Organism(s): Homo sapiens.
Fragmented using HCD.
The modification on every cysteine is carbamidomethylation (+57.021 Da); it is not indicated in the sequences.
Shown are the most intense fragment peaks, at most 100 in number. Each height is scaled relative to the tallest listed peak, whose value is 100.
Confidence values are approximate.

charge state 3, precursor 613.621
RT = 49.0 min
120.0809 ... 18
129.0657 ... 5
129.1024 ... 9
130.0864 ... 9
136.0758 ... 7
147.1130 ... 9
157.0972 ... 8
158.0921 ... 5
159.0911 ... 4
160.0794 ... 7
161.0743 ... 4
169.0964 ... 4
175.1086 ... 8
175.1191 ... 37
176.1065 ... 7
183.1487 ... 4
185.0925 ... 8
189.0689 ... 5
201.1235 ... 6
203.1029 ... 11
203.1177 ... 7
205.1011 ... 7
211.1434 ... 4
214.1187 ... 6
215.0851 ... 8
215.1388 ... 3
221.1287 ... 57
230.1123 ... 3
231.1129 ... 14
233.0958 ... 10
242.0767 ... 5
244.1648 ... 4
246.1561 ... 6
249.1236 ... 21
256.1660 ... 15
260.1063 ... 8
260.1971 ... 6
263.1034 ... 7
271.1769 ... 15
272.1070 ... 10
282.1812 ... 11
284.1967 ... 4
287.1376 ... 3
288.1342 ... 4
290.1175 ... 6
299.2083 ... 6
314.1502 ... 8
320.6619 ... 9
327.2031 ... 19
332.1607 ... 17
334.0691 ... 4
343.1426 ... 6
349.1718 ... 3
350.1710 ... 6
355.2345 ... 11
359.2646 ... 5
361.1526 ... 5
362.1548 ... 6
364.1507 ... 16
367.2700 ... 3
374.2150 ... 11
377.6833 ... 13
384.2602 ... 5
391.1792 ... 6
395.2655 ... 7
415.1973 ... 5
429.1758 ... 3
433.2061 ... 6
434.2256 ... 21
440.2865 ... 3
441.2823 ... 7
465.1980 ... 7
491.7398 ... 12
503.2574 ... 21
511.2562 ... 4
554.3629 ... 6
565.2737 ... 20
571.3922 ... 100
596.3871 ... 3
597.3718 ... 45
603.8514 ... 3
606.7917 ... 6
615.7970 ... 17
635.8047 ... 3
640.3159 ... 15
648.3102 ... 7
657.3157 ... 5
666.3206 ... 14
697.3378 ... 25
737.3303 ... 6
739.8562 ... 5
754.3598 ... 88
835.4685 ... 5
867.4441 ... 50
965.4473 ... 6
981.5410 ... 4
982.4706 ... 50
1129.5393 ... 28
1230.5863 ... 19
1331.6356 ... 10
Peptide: AGMTFTTFDLGGHEQAR (very high, 99%)
Modified residues: none; Elemental formula: C79H119N23O26S; Monoisotopic mass: 1837.8417 Da; Share of listed intensity explained: 64%; Source protein: Small COPII coat GTPase SAR1A (SAR1A, Q9NR31); Measured neutral mass: 1837.841 Da
Assignments: 120.0809 = imm F; 129.0657 = b2; 158.0921 = y1-NH3; 161.0743 = int. GM-CO; 175.1086 = int. TT-CO; 175.1191 = y1; 185.0925 = int. TT-H2O; 189.0689 = int. GM; 203.1029 = int. TT; 205.1011 = int. MT-CO; 215.0851 = int. MT-H2O; 221.1287 = int. TF-CO; 231.1129 = int. TF-H2O; 233.0958 = int. MT; 246.1561 = y2; 249.1236 = int. TF; 260.1063 = b3; 263.1034 = int. FD; 272.1070 = int. GMT-H2O; 290.1175 = int. GMT; 320.6619 = y5^2; 332.1607 = int. TFT-H2O; 343.1426 = b4-H2O; 349.1718 = y6^2; 350.1710 = int. TFT; 361.1526 = b4; 364.1507 = int. TFD; 374.2150 = y3; 377.6833 = y7^2; 433.2061 = int. FDLG; 434.2256 = y8^2; 465.1980 = int. TTFD; 491.7398 = y9^2; 503.2574 = y4; 565.2737 = y10^2; 606.7917 = y11-H2O^2; 615.7970 = y11^2; 640.3159 = y5; 657.3157 = y12-H2O^2; 666.3206 = y12^2; 697.3378 = y6; 737.3303 = y7-NH3; 739.8562 = y13^2; 754.3598 = y7; 867.4441 = y8; 965.4473 = y9-NH3; 982.4706 = y9; 1129.5393 = y10; 1230.5863 = y11; 1331.6356 = y12